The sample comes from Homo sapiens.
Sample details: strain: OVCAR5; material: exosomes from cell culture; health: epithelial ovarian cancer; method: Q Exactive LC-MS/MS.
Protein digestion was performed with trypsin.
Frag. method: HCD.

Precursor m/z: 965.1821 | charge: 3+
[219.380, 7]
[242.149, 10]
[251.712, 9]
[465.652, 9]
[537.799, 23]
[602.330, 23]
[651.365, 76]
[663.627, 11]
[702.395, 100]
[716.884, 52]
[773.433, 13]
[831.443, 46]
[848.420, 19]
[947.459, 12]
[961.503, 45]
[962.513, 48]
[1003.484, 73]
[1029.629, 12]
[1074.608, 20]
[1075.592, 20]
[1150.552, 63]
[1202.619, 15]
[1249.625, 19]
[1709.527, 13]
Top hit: HPQSDLLGLIQVMIVVFGDEPPVFSR
Confidence: highly likely
Molecular formula: C133H209N33O37S; Matched intensity: 82%; Bonds covered: 11 of 25; Protein match: Tumor susceptibility gene 101 protein (TSG101, Q99816); Protein's organism: Homo sapiens; Observed mass: 2892.524 Da
Labelled peaks:
702.395  y6
831.443  y7
1003.484  y9
1150.552  y10
1249.625  y11
848.420  b8
961.503  b9
1074.608  b10
537.799  b10(2+)
651.365  b12(2+)
716.884  b13(2+)
773.433  b14(2+)
242.149  int IQ
962.513  b9 M+1